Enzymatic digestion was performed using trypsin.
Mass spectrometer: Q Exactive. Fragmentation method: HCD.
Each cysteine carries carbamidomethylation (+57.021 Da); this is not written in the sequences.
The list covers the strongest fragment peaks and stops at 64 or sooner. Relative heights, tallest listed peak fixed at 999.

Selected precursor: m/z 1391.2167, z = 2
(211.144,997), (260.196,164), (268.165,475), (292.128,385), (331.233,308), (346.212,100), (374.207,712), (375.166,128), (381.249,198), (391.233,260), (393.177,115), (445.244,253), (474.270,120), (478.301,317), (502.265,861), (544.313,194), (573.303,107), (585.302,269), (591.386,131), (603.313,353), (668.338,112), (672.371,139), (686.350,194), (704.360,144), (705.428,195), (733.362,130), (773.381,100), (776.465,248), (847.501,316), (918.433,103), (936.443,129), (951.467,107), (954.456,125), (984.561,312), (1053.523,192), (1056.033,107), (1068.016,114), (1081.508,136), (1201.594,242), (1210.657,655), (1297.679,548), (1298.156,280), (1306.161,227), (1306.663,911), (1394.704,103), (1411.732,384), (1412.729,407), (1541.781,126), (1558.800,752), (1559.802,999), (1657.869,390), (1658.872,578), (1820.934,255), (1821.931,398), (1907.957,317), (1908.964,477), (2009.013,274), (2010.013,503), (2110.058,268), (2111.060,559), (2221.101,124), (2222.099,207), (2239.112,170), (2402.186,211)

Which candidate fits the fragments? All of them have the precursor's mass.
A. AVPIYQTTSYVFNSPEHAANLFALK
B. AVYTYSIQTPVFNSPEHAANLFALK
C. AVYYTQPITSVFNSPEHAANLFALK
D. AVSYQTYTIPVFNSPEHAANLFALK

Result: A, AVPIYQTTSYVFNSPEHAANLFALK. A count of matched b and y ions gives 22 for A, 14 for B, 14 for C and 14 for D.

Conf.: 0.99
Assigned peaks: 260.196: y2, 268.165: b3, 331.233: y3, 374.207: int(PIY), 375.166: int(YQT-H2O), 381.249: b4, 393.177: int(YQT), 478.301: y4, 502.265: int(PIYQ), 544.313: b5, 591.386: y5, 603.313: int(PIYQT), 672.371: b6, 704.360: int(PIYQTT), 705.428: y6, 776.465: y7, 847.501: y8, 984.561: y9, 1210.657: y11, 1297.679: y12, 1306.161: y23 2+, 1394.704: y13-NH3, 1411.732: y13, 1412.729: y13 iso1, 1541.781: y14-NH3, 1558.800: y14, 1559.802: y14 iso1, 1657.869: y15, 1658.872: y15 iso1, 1820.934: y16, 1821.931: y16 iso1, 1907.957: y17, 1908.964: y17 iso1, 2009.013: y18, 2010.013: y18 iso1, 2110.058: y19, 2111.060: y19 iso1, 2221.101: y20-NH3, 2222.099: y20-NH3 iso1